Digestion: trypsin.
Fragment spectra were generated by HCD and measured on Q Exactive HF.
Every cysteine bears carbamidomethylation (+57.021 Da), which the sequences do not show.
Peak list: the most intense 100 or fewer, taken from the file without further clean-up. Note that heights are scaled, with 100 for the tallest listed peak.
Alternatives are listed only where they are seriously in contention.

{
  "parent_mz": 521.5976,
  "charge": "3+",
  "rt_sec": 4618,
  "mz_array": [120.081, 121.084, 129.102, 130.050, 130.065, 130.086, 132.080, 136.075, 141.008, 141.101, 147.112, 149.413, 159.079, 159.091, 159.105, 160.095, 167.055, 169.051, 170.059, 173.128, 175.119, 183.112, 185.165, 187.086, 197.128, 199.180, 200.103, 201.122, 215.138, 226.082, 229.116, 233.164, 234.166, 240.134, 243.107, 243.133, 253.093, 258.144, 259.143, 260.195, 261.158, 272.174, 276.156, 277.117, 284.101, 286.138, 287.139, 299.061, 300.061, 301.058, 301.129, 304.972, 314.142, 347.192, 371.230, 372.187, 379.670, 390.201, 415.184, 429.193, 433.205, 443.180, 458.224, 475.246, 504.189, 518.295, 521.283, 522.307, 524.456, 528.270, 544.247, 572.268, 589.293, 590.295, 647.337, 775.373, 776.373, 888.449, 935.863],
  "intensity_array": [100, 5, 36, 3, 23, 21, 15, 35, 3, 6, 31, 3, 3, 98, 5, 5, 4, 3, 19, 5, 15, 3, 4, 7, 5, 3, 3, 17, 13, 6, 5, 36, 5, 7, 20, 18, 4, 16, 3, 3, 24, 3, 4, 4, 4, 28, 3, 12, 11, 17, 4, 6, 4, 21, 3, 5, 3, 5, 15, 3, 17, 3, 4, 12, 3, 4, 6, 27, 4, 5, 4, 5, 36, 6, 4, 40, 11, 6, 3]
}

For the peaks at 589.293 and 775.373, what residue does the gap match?
Observed difference: 186.080. Matching residue: tryptophan (W). Residue mass: 186.079.

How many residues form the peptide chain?
It has 13 residues.

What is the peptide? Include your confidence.
* FLGDIEIWNQAEK: very high

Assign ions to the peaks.
120.08  F immonium
121.08  F immonium isotope
129.10  y1-H2O
130.07  y2-NH3^2
130.09  y1-NH3
147.11  y1
159.09  W immonium
160.10  W immonium isotope
200.10  int. QA
201.12  int. DI-CO
215.14  int. IE-CO
229.12  int. DI
233.16  a2
234.17  a2 isotope
243.11  int. NQ
243.13  int. IE
258.14  y2-H2O
261.16  b2
276.16  y2
286.14  y5-H2O^2
301.13  int. WN
314.14  int. NQA
347.19  y3
379.67  y6-NH3^2
433.21  b4
458.22  y4-NH3
475.25  y4
528.27  b5-H2O
572.27  y5-NH3
589.29  y5
590.30  y5 isotope
775.37  y6
776.37  y6 isotope
888.45  y7

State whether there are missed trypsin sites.
Missed sites: 0.